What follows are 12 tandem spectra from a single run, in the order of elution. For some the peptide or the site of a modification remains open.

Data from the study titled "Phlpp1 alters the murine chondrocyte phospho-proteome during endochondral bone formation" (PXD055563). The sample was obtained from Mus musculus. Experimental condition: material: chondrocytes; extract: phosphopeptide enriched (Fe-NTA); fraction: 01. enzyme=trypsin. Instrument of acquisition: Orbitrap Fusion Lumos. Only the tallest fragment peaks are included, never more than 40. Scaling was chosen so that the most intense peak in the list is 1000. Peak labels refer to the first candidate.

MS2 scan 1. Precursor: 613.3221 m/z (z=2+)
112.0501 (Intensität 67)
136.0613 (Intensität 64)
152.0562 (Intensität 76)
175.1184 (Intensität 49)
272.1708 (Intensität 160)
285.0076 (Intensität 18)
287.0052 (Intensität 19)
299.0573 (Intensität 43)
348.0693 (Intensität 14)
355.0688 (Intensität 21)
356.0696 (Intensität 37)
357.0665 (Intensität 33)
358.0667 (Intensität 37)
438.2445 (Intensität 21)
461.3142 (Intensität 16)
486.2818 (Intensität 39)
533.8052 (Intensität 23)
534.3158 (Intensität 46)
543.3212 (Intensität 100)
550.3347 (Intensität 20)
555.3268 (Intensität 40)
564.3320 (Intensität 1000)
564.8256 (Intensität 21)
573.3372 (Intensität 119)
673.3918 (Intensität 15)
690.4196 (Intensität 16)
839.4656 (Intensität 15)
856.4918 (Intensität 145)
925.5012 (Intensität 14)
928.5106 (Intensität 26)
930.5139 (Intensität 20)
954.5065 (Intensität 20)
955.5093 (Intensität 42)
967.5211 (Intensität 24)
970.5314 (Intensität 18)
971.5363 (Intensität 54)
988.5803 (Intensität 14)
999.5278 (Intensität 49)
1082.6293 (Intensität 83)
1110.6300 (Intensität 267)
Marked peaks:
- 564.3320: parent-H3PO4²⁺
- 272.1708: y2
- 856.4918: b5-H3PO4
- 175.1184: y1
- 438.2445: y4-H3PO4
- 461.3142: b1
- 690.4196: b3
- 673.3918: b3-NH3
Peptide call: (tmtpro)-RQTPS(ph)PR (fairly confident)
Molecular formula: C42[13C]7H86N15[15N]2O17P
Precursor mass error: -0.3 ppm
Matched intensity: 49%
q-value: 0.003

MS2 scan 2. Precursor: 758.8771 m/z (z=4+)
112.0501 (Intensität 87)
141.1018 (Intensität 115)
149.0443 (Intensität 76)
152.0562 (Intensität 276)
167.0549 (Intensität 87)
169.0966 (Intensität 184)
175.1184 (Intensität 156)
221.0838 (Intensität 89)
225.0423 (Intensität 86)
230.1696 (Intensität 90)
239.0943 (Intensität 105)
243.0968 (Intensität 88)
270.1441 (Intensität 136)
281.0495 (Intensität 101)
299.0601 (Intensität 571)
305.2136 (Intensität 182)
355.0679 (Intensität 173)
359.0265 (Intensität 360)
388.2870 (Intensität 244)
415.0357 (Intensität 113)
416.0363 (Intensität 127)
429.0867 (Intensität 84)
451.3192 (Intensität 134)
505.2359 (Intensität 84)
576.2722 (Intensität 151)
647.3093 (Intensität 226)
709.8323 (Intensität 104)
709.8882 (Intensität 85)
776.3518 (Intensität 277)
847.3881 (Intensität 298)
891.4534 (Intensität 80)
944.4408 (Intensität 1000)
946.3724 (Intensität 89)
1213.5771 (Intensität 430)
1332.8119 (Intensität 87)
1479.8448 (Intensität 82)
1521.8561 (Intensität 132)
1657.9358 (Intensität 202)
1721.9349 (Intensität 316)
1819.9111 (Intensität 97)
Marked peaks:
- 944.4408: y9
- 1213.5771: y12
- 1721.9349: b10-H3PO4
- 847.3881: y8
- 776.3518: y7
- 647.3093: y6
- 169.0966: internal PA
- 305.2136: whole tag
- 175.1184: y1
- 576.2722: y5
- 270.1441: internal PAT
- 1521.8561: b8-H3PO4
- 141.1018: internal PA-CO
- 1819.9111: b10
- 243.0968: b2
- 505.2359: y4
- 891.4534: b5-H3PO4
Peptide call: (ac)-AEM(ox)K(tmtpro)S(ph)PTK(tmtpro)AEPATPAEAAQSDR (fairly confident)
Molecular formula: C112[13C]14H209N30[15N]4O47PS
Precursor mass error: -0.9 ppm
Matched intensity: 53%
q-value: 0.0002

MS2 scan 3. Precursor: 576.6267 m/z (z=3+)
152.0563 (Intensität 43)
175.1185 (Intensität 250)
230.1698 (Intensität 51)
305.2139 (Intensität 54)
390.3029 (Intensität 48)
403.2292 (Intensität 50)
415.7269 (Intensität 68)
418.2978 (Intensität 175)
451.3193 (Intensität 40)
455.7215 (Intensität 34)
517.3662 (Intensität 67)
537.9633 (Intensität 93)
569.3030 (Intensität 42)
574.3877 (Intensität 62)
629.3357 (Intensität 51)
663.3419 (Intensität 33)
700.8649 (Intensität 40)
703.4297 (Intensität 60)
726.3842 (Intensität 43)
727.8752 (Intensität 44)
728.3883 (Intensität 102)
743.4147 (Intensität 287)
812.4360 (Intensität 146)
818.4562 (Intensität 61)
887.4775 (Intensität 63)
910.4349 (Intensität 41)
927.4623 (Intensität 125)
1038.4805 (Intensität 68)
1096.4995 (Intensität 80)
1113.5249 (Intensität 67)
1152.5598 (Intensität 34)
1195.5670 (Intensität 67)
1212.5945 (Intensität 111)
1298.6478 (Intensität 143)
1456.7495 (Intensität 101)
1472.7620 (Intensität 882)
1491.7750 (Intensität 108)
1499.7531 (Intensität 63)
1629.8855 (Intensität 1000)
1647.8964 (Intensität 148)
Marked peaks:
- 743.4147: y6
- 175.1185: y1
- 418.2978: b1
- 812.4360: y7-H3PO4
- 927.4623: y8-H3PO4
- 1212.5945: y11-H3PO4
- 728.3883: b11-H3PO4²⁺
- 1113.5249: y10-H3PO4
- 517.3662: b2
- 887.4775: b6-H3PO4
- 574.3877: b3
- 818.4562: b5
- 703.4297: b4
- 305.2139: whole tag
- 629.3357: y5-NH3
- 403.2292: y3
- 390.3029: a1
- 726.3842: y6-NH3
- 569.3030: internal PSRLD
Peptide call: (tmtpro)-IVGEDS(ph)PSRLDR (confident)
Molecular formula: C63[13C]7H120N19[15N]2O27P
Precursor mass error: +0.4 ppm
Matched intensity: 37%
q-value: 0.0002

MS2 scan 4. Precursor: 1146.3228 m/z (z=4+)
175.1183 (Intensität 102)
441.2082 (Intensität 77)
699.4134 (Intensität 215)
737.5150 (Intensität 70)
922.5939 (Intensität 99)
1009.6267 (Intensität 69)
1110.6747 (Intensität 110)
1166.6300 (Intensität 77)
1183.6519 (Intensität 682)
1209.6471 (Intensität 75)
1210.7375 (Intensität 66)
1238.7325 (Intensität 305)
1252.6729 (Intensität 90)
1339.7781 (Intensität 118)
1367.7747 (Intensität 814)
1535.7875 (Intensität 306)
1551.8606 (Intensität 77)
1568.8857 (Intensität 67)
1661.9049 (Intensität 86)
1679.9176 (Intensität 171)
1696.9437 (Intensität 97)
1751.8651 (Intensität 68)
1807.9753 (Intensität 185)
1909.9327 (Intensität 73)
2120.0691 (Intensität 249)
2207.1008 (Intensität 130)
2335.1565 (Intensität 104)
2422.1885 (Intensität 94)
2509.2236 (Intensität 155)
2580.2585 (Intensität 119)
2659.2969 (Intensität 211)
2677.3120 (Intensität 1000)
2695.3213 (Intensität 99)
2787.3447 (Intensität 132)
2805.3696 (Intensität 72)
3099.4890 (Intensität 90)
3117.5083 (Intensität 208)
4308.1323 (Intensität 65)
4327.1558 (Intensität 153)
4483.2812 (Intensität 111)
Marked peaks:
- 2677.3120: y29-H3PO4
- 1367.7747: b7
- 1183.6519: y12
- 1535.7875: y16-H3PO4
- 1238.7325: b6
- 2120.0691: y22-H3PO4
- 699.4134: y7
- 3117.5083: y33-H3PO4
- 1807.9753: b11
- 1679.9176: b10
- 2509.2236: y27-H3PO4
- 2207.1008: y23-H3PO4
- 2580.2585: y28-H3PO4
- 1339.7781: a7
- 1110.6747: b5
- 2335.1565: y25-H3PO4
- 175.1183: y1
- 922.5939: b3
- 2422.1885: y26-H3PO4
- 1252.6729: y13-H3PO4
- 1661.9049: b10-H2O
- 1166.6300: y12-NH3
- 1551.8606: b9
- 441.2082: internal PSQQ
- 1909.9327: y20-H3PO4
- 2805.3696: y30-H3PO4
- 737.5150: b1
- 1009.6267: b4
- 1751.8651: y18-H3PO4
- 1210.7375: a6
Peptide call: (tmtpro)-K(tmtpro)ANSTQEPSQQPASSGASPLSASEGPES(ph)PGSSRPSVAGLR (confident)
Molecular formula: C175[13C]14H312N53[15N]4O72P
Precursor mass error: +0.6 ppm
Matched intensity: 84%

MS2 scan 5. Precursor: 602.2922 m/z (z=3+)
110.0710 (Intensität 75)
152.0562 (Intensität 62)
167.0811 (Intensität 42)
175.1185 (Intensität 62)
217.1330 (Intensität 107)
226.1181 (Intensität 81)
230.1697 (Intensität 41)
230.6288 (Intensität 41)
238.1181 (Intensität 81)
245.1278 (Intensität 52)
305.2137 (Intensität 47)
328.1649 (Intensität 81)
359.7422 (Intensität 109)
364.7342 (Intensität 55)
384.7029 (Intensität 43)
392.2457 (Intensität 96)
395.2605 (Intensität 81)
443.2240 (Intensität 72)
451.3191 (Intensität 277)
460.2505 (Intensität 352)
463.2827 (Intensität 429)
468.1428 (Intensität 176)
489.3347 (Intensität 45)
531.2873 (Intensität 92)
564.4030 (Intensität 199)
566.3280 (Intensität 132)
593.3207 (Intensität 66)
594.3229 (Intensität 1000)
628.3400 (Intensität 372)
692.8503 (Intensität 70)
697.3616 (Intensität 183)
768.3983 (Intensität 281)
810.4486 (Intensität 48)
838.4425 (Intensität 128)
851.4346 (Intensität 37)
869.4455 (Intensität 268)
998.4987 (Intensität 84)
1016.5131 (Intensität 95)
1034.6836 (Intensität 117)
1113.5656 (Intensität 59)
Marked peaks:
- 594.3229: b3
- 463.2827: b2
- 628.3400: y6
- 460.2505: y4
- 768.3983: y8-H3PO4
- 869.4455: y9-H3PO4
- 697.3616: y7-H3PO4
- 566.3280: a3
- 838.4425: b5
- 217.1330: internal PF-CO
- 392.2457: b1
- 1016.5131: y10-H3PO4
- 531.2873: y5
- 443.2240: y4-NH3
- 175.1185: y1
- 1113.5656: y11-H3PO4
- 245.1278: internal PF
- 810.4486: a5
- 305.2137: whole tag
- 384.7029: y8-H3PO4²⁺
- 230.6288: y4²⁺
Peptide call: (tmtpro)-SAMPFTAS(ph)PAPSTR (confident)
Molecular formula: C69[13C]7H123N18[15N]2O26PS
Precursor mass error: -0.2 ppm
Matched intensity: 69%
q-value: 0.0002

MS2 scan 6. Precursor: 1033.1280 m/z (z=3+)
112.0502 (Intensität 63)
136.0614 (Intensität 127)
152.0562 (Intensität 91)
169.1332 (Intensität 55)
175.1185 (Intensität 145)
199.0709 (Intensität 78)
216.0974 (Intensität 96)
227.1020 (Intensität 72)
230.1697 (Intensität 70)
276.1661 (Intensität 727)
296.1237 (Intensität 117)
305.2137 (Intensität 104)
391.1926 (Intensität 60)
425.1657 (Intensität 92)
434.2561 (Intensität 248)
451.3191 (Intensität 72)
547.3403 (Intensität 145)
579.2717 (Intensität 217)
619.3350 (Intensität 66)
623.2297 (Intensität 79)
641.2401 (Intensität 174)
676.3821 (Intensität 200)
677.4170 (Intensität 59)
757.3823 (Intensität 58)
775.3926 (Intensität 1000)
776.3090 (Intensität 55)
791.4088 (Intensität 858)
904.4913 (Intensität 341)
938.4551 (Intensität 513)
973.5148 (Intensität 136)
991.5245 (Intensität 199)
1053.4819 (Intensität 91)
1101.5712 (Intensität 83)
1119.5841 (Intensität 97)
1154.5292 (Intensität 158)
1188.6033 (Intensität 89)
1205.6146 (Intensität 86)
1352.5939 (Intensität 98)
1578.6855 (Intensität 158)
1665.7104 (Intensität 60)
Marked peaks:
- 775.3926: y7
- 791.4088: b4
- 276.1661: y2
- 938.4551: y8
- 904.4913: b5
- 434.2561: b1
- 579.2717: y5
- 676.3821: b3
- 991.5245: b6
- 1578.6855: y14-H3PO4
- 1154.5292: y10
- 175.1185: y1
- 547.3403: b2
- 973.5148: b6-H2O
- 305.2137: whole tag
- 1352.5939: y12-H3PO4
- 1119.5841: b7
- 216.0974: internal SQ
- 1053.4819: y9
- 1188.6033: b8-H2O
- 1101.5712: b7-H2O
- 227.1020: internal PE
- 391.1926: y3
- 1665.7104: y15-H3PO4
- 757.3823: y7-H2O
Peptide call: (tmtpro)-EIEDLSQSQSPES(ph)ETDYPVSTDTR (leaning); alternatively (tmtpro)-EIEDLSQSQS(ph)PESETDYPVSTDTR (doubtful)

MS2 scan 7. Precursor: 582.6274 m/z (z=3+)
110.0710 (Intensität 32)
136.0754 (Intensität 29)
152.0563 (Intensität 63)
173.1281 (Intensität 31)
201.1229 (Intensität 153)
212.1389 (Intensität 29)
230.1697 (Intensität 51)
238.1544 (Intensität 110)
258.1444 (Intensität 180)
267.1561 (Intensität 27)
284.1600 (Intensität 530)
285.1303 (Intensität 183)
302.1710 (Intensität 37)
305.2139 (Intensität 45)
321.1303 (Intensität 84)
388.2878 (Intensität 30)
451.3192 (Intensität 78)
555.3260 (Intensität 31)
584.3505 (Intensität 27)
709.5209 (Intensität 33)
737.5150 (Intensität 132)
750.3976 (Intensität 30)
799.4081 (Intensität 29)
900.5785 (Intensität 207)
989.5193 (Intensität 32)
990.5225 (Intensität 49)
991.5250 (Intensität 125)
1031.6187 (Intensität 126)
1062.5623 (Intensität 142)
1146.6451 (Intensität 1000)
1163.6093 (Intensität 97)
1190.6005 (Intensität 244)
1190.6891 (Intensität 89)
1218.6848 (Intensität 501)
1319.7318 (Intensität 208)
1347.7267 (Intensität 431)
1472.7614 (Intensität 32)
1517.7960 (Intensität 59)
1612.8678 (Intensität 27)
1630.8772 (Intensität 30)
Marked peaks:
- 1146.6451: b4
- 900.5785: b2
- 201.1229: y2-H3PO4
- 737.5150: b1
- 1031.6187: b3
- 305.2139: whole tag
- 302.1710: y3-H3PO4
- 709.5209: a1
- 136.0754: immonium Y
Peptide call: (tmtpro)-K(tmtpro)YMDAETS(ph)L (fairly confident); alternatively (tmtpro)-K(tmtpro)YMDAET(ph)SL (doubtful)
Molecular formula: C61[13C]14H123N12[15N]4O26PS
Precursor mass error: -0.0 ppm
Matched intensity: 33%

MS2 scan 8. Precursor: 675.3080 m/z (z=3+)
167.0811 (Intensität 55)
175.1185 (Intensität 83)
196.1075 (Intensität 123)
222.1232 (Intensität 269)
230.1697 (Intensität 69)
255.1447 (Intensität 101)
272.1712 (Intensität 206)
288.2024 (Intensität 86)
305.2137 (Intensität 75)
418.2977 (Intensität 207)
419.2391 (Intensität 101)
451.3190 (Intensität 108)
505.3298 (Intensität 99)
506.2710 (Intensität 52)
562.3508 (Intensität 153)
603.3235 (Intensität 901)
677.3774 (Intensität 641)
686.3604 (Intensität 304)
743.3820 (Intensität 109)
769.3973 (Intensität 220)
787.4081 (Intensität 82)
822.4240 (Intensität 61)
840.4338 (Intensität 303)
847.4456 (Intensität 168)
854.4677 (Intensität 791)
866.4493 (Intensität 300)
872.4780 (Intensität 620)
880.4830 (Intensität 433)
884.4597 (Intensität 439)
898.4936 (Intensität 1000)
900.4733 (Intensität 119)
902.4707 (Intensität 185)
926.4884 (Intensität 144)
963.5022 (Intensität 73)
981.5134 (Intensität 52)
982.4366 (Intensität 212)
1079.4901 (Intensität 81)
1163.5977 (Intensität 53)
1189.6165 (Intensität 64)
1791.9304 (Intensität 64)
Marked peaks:
- 603.3235: y5
- 677.3774: b4
- 884.4597: y8-H3PO4
- 686.3604: y6-H3PO4
- 982.4366: y8
- 418.2977: b1
- 272.1712: y2
- 847.4456: b6-H3PO4
- 562.3508: b3
- 255.1447: y2-NH3
- 419.2391: y3
- 505.3298: b2
- 175.1185: y1
- 787.4081: y7-H3PO4
- 1079.4901: y9
- 305.2137: whole tag
- 981.5134: y9-H3PO4
- 506.2710: y4
Peptide call: (tmtpro)-LSGDTS(ph)PPTT(ph)PSFPR (fairly confident); alternatively (tmtpro)-LSGDT(ph)SPPTT(ph)PSFPR (doubtful)
Molecular formula: C76[13C]7H133N19[15N]2O33P2
Precursor mass error: -0.2 ppm
Matched intensity: 43%

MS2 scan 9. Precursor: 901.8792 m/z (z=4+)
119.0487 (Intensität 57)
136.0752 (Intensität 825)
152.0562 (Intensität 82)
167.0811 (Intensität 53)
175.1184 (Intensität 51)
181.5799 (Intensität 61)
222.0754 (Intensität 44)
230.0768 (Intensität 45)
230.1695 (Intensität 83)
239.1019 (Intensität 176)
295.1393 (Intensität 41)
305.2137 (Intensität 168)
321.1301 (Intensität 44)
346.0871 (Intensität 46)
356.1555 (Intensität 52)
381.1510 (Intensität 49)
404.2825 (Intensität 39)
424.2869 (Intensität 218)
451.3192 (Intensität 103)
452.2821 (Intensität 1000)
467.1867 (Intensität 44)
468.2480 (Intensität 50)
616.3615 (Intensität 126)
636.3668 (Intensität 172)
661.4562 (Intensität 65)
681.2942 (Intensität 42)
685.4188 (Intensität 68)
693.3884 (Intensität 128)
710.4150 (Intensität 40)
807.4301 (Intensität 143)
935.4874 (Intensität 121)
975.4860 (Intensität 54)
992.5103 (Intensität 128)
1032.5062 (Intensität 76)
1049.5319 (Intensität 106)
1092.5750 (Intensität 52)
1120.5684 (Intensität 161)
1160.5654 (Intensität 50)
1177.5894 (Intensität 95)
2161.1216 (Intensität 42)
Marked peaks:
- 452.2821: b1
- 136.0752: immonium Y
- 424.2869: a1
- 239.1019: y2
- 636.3668: b3
- 305.2137: whole tag
- 1120.5684: b9
- 807.4301: b5
- 693.3884: b4
- 992.5103: b7
- 935.4874: b6
- 1049.5319: b8
- 1177.5894: b10
- 1032.5062: b8-NH3
- 975.4860: b7-NH3
- 1092.5750: a9
- 356.1555: internal PSGN
- 1160.5654: b10-NH3
- 346.0871: internal DDD
- 230.0768: internal DN
Peptide call: (tmtpro)-FPSGNQGGAGPSQGSGGGTGGS(ph)VYTEDNDDDLYG (doubtful); alternatively (tmtpro)-FPSGNQGGAGPS(ph)QGSGGGTGGSVYTEDNDDDLYG (doubtful); alternatively (tmtpro)-FPSGNQGGAGPSQGS(ph)GGGTGGSVYTEDNDDDLYG (doubtful); alternatively (tmtpro)-FPSGNQGGAGPSQGSGGGTGGSVYT(ph)EDNDDDLYG (doubtful)

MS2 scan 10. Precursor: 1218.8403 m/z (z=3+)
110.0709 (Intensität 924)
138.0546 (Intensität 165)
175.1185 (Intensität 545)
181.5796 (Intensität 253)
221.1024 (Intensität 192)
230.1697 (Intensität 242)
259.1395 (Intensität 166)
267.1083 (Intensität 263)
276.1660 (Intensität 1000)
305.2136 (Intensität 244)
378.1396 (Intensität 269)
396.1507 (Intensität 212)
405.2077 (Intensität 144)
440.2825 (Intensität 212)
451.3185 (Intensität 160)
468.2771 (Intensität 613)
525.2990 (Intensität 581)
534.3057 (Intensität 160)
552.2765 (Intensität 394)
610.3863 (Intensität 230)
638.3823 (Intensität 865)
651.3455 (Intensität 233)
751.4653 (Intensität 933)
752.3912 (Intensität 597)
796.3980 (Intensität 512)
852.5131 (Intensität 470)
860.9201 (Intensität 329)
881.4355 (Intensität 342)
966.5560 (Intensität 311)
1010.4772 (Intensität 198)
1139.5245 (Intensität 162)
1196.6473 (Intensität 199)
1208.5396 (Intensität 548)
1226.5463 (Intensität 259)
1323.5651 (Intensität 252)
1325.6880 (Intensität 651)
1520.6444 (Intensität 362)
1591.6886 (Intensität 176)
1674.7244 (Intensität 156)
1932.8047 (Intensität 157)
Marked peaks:
- 276.1660: y2
- 751.4653: b4
- 110.0709: immonium H
- 638.3823: b3
- 1325.6880: b9
- 468.2771: b1
- 752.3912: y6
- 525.2990: b2
- 1208.5396: y10-H3PO4
- 175.1185: y1
- 796.3980: b11²⁺
- 852.5131: b5
- 552.2765: y4
- 881.4355: y7
- 860.9201: b12²⁺
- 966.5560: b6
- 378.1396: internal EEH-H2O
- 267.1083: internal EH
- 1323.5651: y11-H3PO4
- 305.2136: whole tag
- 651.3455: y5
- 610.3863: a3
- 440.2825: a1
- 396.1507: internal EEH
- 1196.6473: b8
- 1010.4772: y8
- 259.1395: y2-NH3
- 1139.5245: y9
- 405.2077: y3
Peptide call: (tmtpro)-YGLLTNTEEHEEM(ox)AS(ph)QDS(ph)EEETVFETR (confident)
Molecular formula: C140[13C]7H227N35[15N]2O65P2S
Precursor mass error: +0.7 ppm
Matched intensity: 84%
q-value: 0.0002

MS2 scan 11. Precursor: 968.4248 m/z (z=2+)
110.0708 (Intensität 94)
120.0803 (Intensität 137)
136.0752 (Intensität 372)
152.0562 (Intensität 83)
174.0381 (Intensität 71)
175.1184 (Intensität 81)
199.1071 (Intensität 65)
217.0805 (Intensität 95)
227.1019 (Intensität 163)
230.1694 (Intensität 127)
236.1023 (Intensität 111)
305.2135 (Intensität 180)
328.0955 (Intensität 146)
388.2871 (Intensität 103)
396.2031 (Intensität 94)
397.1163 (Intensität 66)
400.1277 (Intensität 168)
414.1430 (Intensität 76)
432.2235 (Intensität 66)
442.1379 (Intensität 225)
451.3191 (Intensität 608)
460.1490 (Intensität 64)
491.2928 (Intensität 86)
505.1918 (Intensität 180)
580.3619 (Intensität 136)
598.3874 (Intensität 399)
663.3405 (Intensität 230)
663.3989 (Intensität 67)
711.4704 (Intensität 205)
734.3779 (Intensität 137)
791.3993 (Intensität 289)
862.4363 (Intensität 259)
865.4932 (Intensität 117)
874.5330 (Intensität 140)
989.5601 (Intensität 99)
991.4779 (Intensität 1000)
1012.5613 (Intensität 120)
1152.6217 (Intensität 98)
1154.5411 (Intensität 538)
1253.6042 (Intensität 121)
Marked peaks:
- 451.3191: y1
- 598.3874: y2
- 136.0752: immonium Y
- 711.4704: y3
- 505.1918: internal PEYD
- 305.2135: whole tag
- 874.5330: y4
- 120.0803: immonium F
- 989.5601: y5
- 1152.6217: y6
- 460.1490: b4-H3PO4
Peptide call: (ac)-S(ph)SM(ox)NPEYDYLFK(tmtpro) (tentative); alternatively (ac)-SS(ph)M(ox)NPEYDYLFK(tmtpro) (tentative)

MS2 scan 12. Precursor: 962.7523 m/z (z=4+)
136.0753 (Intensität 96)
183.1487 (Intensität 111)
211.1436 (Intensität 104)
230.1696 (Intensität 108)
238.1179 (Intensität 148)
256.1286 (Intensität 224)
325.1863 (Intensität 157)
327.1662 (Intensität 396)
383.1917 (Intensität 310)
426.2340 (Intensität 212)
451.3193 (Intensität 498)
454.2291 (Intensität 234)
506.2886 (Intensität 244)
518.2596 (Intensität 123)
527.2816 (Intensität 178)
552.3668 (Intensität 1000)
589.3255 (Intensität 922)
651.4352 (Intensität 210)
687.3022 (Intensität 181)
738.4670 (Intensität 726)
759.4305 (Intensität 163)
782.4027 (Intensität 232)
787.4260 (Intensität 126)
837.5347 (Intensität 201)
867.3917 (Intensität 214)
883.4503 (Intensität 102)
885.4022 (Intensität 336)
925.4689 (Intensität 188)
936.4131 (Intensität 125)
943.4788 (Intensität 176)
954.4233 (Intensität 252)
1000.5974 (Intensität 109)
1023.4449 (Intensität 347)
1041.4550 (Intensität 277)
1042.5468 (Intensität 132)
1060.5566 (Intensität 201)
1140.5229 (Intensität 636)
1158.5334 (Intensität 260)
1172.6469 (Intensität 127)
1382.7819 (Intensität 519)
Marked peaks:
- 552.3668: y2
- 589.3255: b3-H3PO4
- 738.4670: y4
- 1140.5229: b8-H2O
- 1382.7819: y10
- 451.3193: y1
- 327.1662: internal PSAA
- 885.4022: b5
- 383.1917: internal PLGD
- 1041.4550: b7-H2O
- 1158.5334: b8
- 954.4233: b6-H2O
- 506.2886: b2
- 454.2291: internal PLNE
- 256.1286: internal PSA
- 867.3917: b5-H2O
- 426.2340: internal TPLN
- 651.4352: y3
- 837.5347: y5
- 1060.5566: b8-H3PO4
- 687.3022: b3
- 527.2816: internal PSAAVT
- 325.1863: internal PLN
- 238.1179: internal PSA-H2O
- 1172.6469: y8
- 787.4260: b5-H3PO4
- 183.1487: internal PL-CO
- 1000.5974: y6
- 211.1436: internal PL
- 136.0753: immonium Y
Peptide call: (tmtpro)-SNT(ph)PTSSVPSAAVTPLNESLQPLGDYVSVTK(tmtpro) (fairly confident)
Molecular formula: C153[13C]14H274N37[15N]4O59P
Precursor mass error: +0.3 ppm
Matched intensity: 84%
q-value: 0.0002